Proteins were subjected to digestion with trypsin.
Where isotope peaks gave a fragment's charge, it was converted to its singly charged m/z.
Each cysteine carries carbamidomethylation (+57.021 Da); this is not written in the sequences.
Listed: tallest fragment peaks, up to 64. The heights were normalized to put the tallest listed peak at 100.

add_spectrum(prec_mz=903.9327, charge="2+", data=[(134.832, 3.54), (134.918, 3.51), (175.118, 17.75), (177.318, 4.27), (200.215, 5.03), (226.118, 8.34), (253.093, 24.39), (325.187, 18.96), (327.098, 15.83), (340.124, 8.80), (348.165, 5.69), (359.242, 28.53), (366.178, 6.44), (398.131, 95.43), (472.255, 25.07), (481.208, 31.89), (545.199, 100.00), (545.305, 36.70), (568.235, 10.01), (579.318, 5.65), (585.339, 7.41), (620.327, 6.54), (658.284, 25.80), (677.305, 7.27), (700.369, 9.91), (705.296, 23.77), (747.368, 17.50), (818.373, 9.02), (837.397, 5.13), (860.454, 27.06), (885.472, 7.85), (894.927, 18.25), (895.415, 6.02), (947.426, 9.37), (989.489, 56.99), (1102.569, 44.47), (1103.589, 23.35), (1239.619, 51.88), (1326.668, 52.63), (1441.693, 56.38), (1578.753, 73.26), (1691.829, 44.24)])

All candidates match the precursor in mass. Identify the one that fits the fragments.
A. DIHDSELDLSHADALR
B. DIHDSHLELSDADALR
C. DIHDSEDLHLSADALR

Option B, DIHDSHLELSDADALR. Matches among the b and y ions: 12 for A, 19 for B and 12 for C.

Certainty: 0.99
Explained peaks: {"1578.753": "y14+", "989.489": "y9+", "1441.693": "y13+", "1326.668": "y12+", "1239.619": "y11+", "1102.569": "y10+", "1691.829": "y15+", "545.305": "y5+", "481.208": "b4+", "359.242": "y3+", "860.454": "y8+", "253.093": "internal HD", "705.296": "b6+", "894.927": "p-H2O++", "175.118": "y1+", "747.368": "y7+", "568.235": "b5+", "947.426": "b8+", "818.373": "b7+", "340.124": "internal HDS", "677.305": "a6+", "620.327": "y11++", "366.178": "b3+", "895.415": "p-NH3++", "348.165": "b3-H2O+"}